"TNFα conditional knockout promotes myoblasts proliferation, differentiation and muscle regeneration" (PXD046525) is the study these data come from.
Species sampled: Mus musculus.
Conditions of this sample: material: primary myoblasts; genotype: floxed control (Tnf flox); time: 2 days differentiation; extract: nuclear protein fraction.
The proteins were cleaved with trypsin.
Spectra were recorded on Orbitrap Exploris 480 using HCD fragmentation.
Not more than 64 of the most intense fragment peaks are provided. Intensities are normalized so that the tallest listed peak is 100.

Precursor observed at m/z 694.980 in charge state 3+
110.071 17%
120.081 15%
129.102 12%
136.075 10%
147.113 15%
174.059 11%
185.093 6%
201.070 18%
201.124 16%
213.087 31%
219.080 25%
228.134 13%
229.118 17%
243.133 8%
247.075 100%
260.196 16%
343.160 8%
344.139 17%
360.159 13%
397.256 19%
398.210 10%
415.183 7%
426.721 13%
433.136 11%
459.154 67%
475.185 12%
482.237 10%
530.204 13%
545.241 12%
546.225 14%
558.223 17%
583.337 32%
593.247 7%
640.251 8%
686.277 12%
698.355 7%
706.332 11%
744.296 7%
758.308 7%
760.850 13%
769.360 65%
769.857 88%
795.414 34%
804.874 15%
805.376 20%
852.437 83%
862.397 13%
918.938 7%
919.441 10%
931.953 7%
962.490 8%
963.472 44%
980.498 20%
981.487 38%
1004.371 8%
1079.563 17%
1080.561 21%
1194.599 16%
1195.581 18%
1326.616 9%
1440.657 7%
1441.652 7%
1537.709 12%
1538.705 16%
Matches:
- MDIN[+0.9840]APDMDVQGPDWHLK (very high)
Monoisotopic mass: 2081.9187 Da | Bond coverage: 16 of 17 | Protein match: AHNAK nucleoprotein (Ahnak, E9Q616) | Protein's organism: Mus musculus | Stretches of unproven order: M1-D2
Annotation:
110.071 17% = imm H
120.081 15% = none
129.102 12% = y1-H2O
136.075 10% = none
147.113 15% = y1
174.059 11% = none
185.093 6% = int PD-CO
201.070 18% = none
201.124 16% = int DI-CO
213.087 31% = int PD
219.080 25% = a2
228.134 13% = int VQ
229.118 17% = int DI
243.133 8% = none
247.075 100% = b2
260.196 16% = y2
343.160 8% = int DVQ
344.139 17% = none
360.159 13% = b3
397.256 19% = y3
398.210 10% = y6++
415.183 7% = int DIN[+0.9840]A
426.721 13% = y7++
433.136 11% = none
459.154 67% = int PDMD
475.185 12% = b4
482.237 10% = y8-NH3++
530.204 13% = none
545.241 12% = none
546.225 14% = b5
558.223 17% = int PDMDV
583.337 32% = y4
593.247 7% = none
640.251 8% = none
686.277 12% = int PDMDVQ
698.355 7% = y5
706.332 11% = none
744.296 7% = none
758.308 7% = b7
760.850 13% = y13-NH3++
769.360 65% = y13++
769.857 88% = y13++ isotope
795.414 34% = y6
804.874 15% = y14++
805.376 20% = y14++ isotope
852.437 83% = y7
862.397 13% = y15++
918.938 7% = y16++
919.441 10% = y16++ isotope
931.953 7% = none
962.490 8% = y8-H2O
963.472 44% = y8-NH3
980.498 20% = y8
981.487 38% = none
1004.371 8% = b9
1079.563 17% = y9
1080.561 21% = y9 isotope
1194.599 16% = y10
1195.581 18% = none
1326.616 9% = none
1440.657 7% = y12
1441.652 7% = y12 isotope
1537.709 12% = y13
1538.705 16% = y13 isotope